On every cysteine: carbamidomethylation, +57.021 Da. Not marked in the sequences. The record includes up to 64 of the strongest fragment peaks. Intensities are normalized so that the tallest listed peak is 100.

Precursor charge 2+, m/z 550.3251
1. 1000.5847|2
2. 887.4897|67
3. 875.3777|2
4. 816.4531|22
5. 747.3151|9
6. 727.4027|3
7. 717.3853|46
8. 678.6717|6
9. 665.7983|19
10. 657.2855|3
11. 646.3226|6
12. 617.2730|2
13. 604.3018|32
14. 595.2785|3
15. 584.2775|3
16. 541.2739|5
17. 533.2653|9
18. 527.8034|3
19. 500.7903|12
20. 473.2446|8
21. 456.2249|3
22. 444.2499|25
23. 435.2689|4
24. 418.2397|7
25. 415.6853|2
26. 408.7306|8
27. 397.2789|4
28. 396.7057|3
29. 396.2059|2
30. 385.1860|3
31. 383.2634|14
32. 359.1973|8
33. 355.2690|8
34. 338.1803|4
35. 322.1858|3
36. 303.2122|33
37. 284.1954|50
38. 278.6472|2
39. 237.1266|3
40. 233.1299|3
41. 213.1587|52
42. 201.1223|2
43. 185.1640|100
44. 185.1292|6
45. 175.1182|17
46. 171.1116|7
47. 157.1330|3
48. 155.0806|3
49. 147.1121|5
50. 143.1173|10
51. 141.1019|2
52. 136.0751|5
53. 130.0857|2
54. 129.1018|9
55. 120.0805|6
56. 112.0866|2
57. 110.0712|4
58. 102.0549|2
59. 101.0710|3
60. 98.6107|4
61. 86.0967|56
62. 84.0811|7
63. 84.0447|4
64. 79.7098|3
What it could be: {"VIAVLADDKR": 0.99}
Modifications: none | Calculated monoisotopic mass: 1098.6397 Da | Precursor error: -3.7 ppm | Bond coverage: 9 of 9 | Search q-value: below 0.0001 | Residues whose order the peaks leave open: none
Ions assigned:
imm(K-NH3): 84.08
imm(L/I): 86.10
imm(R-NH3): 112.09
internal-AV-CO: 143.12
internal-IA-CO: 157.13
internal-AV: 171.11
y1: 175.12
internal-IA: 185.13
a2: 185.16
b2: 213.16
b3: 284.20
y2: 303.21
a4: 355.27
y6++: 359.20
b4: 383.26
internal-IAVL: 397.28
y7++: 408.73
y3: 418.24
y8++: 444.25
y9++: 500.79
y4: 533.27
y5: 604.30
y6: 717.39
y7: 816.45
y8: 887.49

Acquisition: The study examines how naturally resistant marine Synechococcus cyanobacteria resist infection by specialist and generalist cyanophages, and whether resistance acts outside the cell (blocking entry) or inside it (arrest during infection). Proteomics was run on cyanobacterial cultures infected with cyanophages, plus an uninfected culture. The sample: organism: Synechococcus; treatment: cyanophage infection. Peptides were generated by digestion with trypsin. The spectra come from Q Exactive, and fragmentation was by HCD.